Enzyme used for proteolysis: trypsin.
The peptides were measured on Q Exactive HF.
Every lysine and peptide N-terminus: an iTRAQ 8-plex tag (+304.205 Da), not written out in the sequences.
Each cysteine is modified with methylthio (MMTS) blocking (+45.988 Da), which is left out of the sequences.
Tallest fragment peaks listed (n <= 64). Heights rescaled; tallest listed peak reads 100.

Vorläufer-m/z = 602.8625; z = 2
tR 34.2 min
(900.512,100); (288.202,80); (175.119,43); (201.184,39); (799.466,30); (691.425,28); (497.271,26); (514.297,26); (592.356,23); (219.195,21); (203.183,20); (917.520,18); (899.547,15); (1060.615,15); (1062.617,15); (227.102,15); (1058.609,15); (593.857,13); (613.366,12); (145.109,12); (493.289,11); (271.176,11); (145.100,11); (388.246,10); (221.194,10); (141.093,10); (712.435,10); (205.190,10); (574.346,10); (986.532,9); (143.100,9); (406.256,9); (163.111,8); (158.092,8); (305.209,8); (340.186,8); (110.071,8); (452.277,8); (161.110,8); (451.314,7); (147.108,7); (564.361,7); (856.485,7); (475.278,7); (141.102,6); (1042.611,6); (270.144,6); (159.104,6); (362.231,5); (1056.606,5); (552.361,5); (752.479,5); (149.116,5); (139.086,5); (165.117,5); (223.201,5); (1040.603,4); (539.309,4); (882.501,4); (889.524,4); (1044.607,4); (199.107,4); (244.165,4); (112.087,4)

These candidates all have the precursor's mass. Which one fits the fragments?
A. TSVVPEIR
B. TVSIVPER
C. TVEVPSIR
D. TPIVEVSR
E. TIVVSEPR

Answer: A

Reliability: high
Fragment assignments: 112.09 [imm. R-NH3]; 158.09 [y1-NH3]; 175.12 [y1]; 199.11 [PE-CO internal]; 227.10 [PE internal]; 271.18 [y2-NH3]; 288.20 [y2]; 340.19 [PEI internal]; 406.26 [b1]; 475.28 [b2-H2O]; 493.29 [b2]; 497.27 [y4-NH3]; 514.30 [y4]; 564.36 [a3]; 574.35 [b3-H2O]; 592.36 [b3]; 593.86 [precursor-H2O(2+)]; 613.37 [y5]; 691.43 [b4]; 712.44 [y6]; 799.47 [y7]; 889.52 [a6]; 917.52 [b6]